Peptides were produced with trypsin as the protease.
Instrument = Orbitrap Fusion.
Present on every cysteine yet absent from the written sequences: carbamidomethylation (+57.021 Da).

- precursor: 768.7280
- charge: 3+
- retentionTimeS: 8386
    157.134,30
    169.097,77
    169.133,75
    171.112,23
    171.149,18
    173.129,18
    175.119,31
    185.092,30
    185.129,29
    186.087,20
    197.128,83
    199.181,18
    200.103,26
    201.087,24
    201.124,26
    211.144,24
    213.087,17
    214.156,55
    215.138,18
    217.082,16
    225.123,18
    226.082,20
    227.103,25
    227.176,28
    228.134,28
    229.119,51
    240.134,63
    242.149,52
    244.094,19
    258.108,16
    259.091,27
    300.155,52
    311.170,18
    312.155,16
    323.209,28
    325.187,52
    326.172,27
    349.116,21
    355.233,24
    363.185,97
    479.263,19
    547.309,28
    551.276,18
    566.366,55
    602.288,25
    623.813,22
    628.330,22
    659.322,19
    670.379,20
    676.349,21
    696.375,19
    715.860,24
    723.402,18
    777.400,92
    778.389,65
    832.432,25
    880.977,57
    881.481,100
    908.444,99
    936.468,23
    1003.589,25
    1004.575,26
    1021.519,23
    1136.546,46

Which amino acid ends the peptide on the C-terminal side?
K, lysine.

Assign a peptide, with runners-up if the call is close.
QLILSDAIENADLMTEALSEK, 0.99

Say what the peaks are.
214.156 a2
225.123 b2-NH3
242.149 b2
300.155 DAI internal
355.233 b3
363.185 y3
547.309 y5
659.322 y6-NH3
670.379 b6
676.349 y6
723.402 b7-H2O
777.400 y7
908.444 y8
1021.519 y9
1136.546 y10